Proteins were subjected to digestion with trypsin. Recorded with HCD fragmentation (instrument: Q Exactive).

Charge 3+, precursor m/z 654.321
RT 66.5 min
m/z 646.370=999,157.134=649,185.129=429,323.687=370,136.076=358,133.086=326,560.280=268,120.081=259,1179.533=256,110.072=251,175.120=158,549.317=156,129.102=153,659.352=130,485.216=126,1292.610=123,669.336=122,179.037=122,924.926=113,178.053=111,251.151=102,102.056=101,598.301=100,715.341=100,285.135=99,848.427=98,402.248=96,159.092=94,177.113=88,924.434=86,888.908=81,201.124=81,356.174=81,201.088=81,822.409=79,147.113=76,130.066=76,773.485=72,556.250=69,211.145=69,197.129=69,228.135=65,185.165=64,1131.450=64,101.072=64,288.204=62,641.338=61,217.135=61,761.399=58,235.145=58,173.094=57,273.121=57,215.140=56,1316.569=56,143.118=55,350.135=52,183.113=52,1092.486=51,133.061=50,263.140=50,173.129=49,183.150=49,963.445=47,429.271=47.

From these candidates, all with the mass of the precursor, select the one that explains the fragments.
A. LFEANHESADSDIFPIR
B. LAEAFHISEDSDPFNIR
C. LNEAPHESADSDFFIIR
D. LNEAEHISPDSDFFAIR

B, LAEAFHISEDSDPFNIR. Matched fragment ions of the b and y series: 3 for A, 17 for B, 4 for C and 4 for D.

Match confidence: 99%
Labelled peaks:
immonium E 102.06
immonium H 110.07
immonium F 120.08
a2+ 157.13
int. AE-CO 173.09
int. IS-CO 173.13
y1+ 175.12
int. IS-H2O 183.11
b2+ 185.13
int. AE 201.09
int. IS 201.12
int. NI 228.14
int. HI 251.15
int. FH 285.14
y2+ 288.20
y5++ 323.69
int. AFH 356.17
y3+ 402.25
int. EAFH 485.22
y4+ 549.32
a6+ 641.34
y5+ 646.37
b6+ 669.34
y12++ 715.34
y6+ 761.40
y7+ 848.43
y15++ 888.91
y16++ 924.43
y8+ 963.45
y9+ 1092.49
y10+ 1179.53
y11+ 1292.61